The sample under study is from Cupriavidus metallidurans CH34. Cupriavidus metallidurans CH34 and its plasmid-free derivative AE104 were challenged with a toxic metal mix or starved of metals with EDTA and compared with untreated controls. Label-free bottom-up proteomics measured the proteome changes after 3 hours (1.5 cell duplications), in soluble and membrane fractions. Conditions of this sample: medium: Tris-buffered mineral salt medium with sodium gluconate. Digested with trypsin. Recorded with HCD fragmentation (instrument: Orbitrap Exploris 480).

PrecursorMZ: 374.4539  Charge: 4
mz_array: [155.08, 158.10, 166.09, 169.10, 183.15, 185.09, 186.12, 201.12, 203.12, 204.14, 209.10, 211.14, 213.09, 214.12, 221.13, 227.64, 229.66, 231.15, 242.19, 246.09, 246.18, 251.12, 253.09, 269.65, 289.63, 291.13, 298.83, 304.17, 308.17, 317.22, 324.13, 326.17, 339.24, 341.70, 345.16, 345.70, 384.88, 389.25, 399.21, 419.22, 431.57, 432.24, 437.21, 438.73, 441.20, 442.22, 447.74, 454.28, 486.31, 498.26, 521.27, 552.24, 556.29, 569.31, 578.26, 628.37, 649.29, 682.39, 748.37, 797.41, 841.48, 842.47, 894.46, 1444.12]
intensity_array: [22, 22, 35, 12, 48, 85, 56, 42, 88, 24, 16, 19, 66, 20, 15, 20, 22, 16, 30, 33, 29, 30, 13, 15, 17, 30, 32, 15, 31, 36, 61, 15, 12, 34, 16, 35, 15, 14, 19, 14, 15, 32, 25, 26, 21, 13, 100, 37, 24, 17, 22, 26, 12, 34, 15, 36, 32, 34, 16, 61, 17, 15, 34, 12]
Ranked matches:
  DPLKFPDLN(deam)HAVK, confident
Modifications: deamidation on N9
Molecular formula: C69H107N17O20
Intensity explained: 50%
Backbone bonds with an ion: 10 of 12
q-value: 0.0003
Protein match: catalase (katA, Q1LBL8)
Organism: Cupriavidus metallidurans
Annotated peaks:
185.09  a2
213.09  b2
227.64  y4++
246.18  y2
298.83  y8+++
317.22  y3
324.13  internal N(deam)HA
326.17  b3
339.24  internal PLK
341.70  y6++
345.70  y12++++
389.25  internal LKF
399.21  y7++
437.21  internal LN(deam)HA
438.73  y8-H2O++
441.20  internal PDLN(deam)
447.74  y8++
454.28  y4
486.31  internal PLKF
521.27  b9++
569.31  y5
578.26  internal PDLN(deam)H
649.29  internal PDLN(deam)HA
682.39  y6
797.41  y7
894.46  y8